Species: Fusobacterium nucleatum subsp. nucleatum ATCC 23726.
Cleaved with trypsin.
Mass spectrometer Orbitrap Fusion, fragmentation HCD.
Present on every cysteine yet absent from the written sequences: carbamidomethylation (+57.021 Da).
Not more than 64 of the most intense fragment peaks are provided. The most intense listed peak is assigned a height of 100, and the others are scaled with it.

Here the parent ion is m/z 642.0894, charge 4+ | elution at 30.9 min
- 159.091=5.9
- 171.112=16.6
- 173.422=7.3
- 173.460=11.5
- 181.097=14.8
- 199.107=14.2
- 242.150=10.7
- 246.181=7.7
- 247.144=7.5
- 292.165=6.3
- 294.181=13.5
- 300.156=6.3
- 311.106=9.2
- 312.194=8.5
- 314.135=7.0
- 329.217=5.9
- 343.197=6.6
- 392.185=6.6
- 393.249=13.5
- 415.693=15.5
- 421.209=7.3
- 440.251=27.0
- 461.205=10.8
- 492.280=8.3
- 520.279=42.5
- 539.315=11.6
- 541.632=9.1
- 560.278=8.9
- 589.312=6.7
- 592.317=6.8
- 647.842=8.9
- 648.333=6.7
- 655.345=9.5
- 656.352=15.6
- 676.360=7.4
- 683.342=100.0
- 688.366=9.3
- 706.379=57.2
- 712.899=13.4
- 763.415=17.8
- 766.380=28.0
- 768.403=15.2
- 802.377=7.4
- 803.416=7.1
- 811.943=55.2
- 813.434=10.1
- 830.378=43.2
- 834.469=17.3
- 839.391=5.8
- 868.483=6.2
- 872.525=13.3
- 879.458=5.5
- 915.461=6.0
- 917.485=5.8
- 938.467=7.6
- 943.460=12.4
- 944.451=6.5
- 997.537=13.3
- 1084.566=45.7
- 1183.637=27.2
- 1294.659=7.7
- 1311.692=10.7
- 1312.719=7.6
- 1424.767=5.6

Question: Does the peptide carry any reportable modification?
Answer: Yes, it bears oxidation on M6.

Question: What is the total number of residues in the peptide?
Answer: 21 residues.

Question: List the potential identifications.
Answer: KYEVYM[Oxidation]LPTLQVSYKPTDFVK
Confidence in the match: 0.99

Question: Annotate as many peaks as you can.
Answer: 683.342: b5 | 706.379: y6 | 811.943: y14^2+ | 1084.566: y9 | 830.378: b6 | 520.279: b4 | 766.380: b6-CH4SO | 1183.637: y10 | 440.251: PTLQ internal | 763.415: y13^2+ | 834.469: y7 | 171.112: PT-CO internal | 656.352: y11^2+ | 415.693: b6^2+ | 181.097: PT-H2O internal | 199.107: PT internal | 294.181: LPT-H2O internal | 393.249: y3 | 712.899: y12^2+ | 997.537: y8 | 943.460: b7 | 539.315: PTLQV internal | 461.205: PTDF internal | 1311.692: y11 | 242.150: LQ internal | 655.345: a5 | 688.366: y6-H2O | 311.106: YM[Oxidation] internal | 541.632: y14^3+ | 647.842: y11-NH3^2+ | 312.194: LPT internal | 492.280: a4 | 246.181: y2 | 1294.659: y11-NH3 | 247.144: FV internal | 802.377: a6 | 421.209: b3 | 314.135: PTD internal | 592.317: y10^2+ | 392.185: YEV internal | 343.197: TLQ internal | 292.165: b2 | 868.483: y15^2+ | 915.461: a7 | 1424.767: y12 | 879.458: b7-CH4SO

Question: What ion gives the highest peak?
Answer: The m/z 683.342 peak is b5, meaning the first 5 residues (KYEVY), charge 1+.

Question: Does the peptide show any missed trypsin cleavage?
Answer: 1 skipped, after K1.